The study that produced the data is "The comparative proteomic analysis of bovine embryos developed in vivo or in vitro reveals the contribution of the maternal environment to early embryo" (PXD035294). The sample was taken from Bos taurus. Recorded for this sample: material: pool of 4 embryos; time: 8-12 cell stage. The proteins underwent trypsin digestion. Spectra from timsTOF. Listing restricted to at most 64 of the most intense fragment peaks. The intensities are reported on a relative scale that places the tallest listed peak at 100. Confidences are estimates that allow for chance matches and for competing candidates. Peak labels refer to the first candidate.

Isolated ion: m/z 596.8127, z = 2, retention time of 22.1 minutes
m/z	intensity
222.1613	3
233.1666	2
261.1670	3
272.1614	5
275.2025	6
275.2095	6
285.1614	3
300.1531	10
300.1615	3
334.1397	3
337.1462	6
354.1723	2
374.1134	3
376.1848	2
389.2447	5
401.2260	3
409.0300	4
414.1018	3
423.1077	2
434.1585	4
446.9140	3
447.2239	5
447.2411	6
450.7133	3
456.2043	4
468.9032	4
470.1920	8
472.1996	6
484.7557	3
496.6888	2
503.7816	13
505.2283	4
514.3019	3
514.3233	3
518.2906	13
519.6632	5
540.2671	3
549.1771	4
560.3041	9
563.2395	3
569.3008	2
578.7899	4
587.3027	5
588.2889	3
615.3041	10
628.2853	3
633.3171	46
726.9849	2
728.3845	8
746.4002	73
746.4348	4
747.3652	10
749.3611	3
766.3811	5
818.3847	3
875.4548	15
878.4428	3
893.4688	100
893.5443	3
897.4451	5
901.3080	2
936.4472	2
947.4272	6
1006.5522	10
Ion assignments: 275.2095 is y2 +KK, 389.2447 is y3 +N, 518.2906 is y4 +E, 633.3171 is y5 +D, 746.4002 is y6 +L, 893.4688 is y7 +F, 447.2411 is y7++, 1006.5522 is y8 +I, 503.7816 is y8++, 300.1531 is b3 +GEI, 447.2239 is b4 +F, 560.3041 is b5 +L, 615.3041 is y5-H2O, 728.3845 is y6-H2O, 875.4548 is y7-H2O, 272.1614 is a3, 376.1848 is FLD internal, 472.1996 is LDEN internal, 505.2283 is FLDE internal
Top hit: GEIFLDENKK
Confidence: 99%
Other possibilities: none
PTMs: none | Error: -2.3 ppm | Explained intensity: 68% | Backbone bonds with an ion: 7 of 9 | Organism: Bos taurus | Precursor neutral mass: 1191.611 Da | Order not shown by the fragments: G1-E2